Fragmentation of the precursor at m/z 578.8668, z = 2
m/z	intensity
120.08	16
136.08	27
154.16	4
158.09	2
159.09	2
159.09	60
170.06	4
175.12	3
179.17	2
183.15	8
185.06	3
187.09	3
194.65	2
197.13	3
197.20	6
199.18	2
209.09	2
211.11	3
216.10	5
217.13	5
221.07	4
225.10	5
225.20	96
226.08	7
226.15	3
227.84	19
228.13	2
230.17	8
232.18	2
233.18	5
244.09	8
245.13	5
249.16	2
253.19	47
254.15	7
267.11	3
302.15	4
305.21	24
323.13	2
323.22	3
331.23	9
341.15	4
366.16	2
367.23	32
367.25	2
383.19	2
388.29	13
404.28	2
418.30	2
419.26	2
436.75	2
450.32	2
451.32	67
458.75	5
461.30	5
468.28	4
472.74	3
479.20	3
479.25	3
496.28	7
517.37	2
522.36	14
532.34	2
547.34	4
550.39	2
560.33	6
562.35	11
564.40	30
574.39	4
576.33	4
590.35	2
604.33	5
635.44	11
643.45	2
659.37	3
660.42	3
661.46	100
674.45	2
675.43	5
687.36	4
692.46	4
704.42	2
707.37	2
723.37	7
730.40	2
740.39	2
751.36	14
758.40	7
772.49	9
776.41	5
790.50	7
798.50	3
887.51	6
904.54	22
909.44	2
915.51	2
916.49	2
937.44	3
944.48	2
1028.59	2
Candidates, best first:
1) (+42.01)-GPVSLLPK(+304.21): 70%
2) (+42.01)-GPVSLPLK(+304.21): 15%
Measured neutral mass: 1155.719 Da
Fragment ions (first sequence):
y_1 451.32
y_3 661.46
b_4 383.19
b_5 496.28
y_3-18 643.45
a_5 468.28
cleaved tag 305.21

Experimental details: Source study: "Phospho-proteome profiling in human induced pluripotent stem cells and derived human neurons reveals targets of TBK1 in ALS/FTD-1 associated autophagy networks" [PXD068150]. The origin of the sample is Homo sapiens. The sample: method: TMTpro 18-plex, Orbitrap HCD MS2. Digestion protease: trypsin. Dissociation method: HCD.